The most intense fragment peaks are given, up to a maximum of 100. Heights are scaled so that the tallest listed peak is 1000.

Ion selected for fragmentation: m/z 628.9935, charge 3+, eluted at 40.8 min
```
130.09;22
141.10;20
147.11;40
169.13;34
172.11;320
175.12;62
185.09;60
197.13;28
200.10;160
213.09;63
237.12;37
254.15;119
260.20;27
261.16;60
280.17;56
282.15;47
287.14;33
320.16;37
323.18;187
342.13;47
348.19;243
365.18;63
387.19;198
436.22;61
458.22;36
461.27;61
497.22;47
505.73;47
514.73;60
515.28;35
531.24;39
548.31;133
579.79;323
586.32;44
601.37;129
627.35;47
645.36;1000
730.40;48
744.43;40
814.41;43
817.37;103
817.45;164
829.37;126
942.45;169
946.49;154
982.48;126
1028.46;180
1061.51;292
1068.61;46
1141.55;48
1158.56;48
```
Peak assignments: 130.09 y1-17 | 147.11 y1 | 169.13 internal VP-28 | 172.11 a2 | 185.09 internal PS | 197.13 internal VP | 200.10 b2 | 213.09 internal DP | 261.16 y2 | 287.14 b3 | 323.18 y6(2+) | 342.13 internal EDP | 348.19 y3 | 461.27 y4 | 505.73 b10-18(2+) | 514.73 b10(2+) | 548.31 y5 | 627.35 y6-18 | 645.36 y6 | 744.43 y7 | 817.37 b8 | 1028.46 b10 | 1068.61 y10 | 1141.55 b11
Rank 1: [+57.0215]-AASGTKEDPNLVPSISNK
Confidence: 0.70
Runners-up: another sequence or form (0.30)
Observed mass: 1883.959 Da

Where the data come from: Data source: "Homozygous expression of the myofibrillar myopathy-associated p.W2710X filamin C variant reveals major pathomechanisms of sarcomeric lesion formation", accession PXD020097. The analysed material came from Mus musculus. Laser microdissection of type I and II soleus fiber sarcoplasm; formic acid lysis, reduction/alkylation, tryptic digestion; ~200 ng peptides on UltiMate 3000 nano LC coupled to Q Exactive, label-free DDA; Mascot search, spectral counting. Recorded for this sample: material: soleus muscle fiber sarcoplasm, laser-microdissected; extract: tryptic digest. The digesting enzyme was trypsin. MS/MS acquired on Q Exactive.